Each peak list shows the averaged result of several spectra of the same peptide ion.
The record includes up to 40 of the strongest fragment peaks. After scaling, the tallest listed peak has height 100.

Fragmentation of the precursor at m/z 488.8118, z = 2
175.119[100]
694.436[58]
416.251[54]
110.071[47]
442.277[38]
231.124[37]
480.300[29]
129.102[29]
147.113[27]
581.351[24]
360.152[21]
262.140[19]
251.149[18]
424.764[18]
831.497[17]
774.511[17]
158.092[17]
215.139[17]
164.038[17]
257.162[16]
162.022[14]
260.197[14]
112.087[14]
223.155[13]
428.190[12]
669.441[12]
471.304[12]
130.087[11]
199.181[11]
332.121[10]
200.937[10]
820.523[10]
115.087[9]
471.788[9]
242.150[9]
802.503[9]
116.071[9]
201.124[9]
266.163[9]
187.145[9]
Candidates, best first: {"KHLRPVAR": 0.99}
Explained intensity: 58%
Cleavages seen: 4 of 7
Protein: Glutamate--tRNA ligase (gltX, P04805)
Protein positions: 378-385
Residues whose order the peaks leave open: L3-R4, P5-A7
Labelled peaks: 110.071 = Imm-H, 112.087 = Imm-R-NH3, 158.092 = y(1)-NH3, 175.119 = y(1), 223.155 = int(HL-CO), 251.149 = int(HL), 266.163 = b(2), 416.251 = y(7)-NH3(2+), 424.764 = y(7)(2+), 442.277 = y(4), 480.300 = parent-NH3(2+), 581.351 = y(5)-NH3, 694.436 = y(6)-NH3, 774.511 = a(7), 802.503 = b(7), 831.497 = y(7)-NH3

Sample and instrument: Taxonomy: Escherichia coli. Fragmentation technique: HCD.